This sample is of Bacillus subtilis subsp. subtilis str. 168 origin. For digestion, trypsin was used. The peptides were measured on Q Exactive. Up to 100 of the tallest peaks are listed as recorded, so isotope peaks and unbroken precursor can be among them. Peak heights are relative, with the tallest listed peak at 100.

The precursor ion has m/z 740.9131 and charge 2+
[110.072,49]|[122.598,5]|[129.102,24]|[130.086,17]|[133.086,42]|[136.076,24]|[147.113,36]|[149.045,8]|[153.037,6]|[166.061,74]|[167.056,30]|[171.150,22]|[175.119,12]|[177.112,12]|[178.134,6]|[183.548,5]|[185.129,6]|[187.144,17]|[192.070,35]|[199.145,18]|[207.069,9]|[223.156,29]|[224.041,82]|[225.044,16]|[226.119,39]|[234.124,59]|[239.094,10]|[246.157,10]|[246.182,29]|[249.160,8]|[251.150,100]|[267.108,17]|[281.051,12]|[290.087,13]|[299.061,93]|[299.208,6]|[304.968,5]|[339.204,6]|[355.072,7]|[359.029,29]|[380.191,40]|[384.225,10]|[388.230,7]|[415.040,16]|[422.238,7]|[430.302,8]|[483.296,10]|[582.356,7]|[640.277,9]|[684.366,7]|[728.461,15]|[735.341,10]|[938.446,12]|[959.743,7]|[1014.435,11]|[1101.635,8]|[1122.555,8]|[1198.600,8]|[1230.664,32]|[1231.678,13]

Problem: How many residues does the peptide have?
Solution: Its length is 13 residues.

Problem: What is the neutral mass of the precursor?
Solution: The m/z less the proton mass (1.00728), all multiplied by 2, is 1479.812 Da.

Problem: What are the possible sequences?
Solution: IHEEMINALAIVK
Probability correct: 99%

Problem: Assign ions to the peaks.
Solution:
147.113	y1
246.182	y2
430.302	y4
728.461	y7
1101.635	y10
1230.664	y11
684.366	y12(2+)
251.150	b2
380.191	b3
640.277	b5
938.446	b8
1122.555	b10
129.102	y1-H2O
130.086	y1-NH3
299.208	y6-NH3(2+)
735.341	b6-H2O
223.156	a2
110.072	Imm-H
1231.678	y11+i

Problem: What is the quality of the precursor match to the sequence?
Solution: Compared with the calculated m/z (740.9132), the error amounts to -0.2 ppm.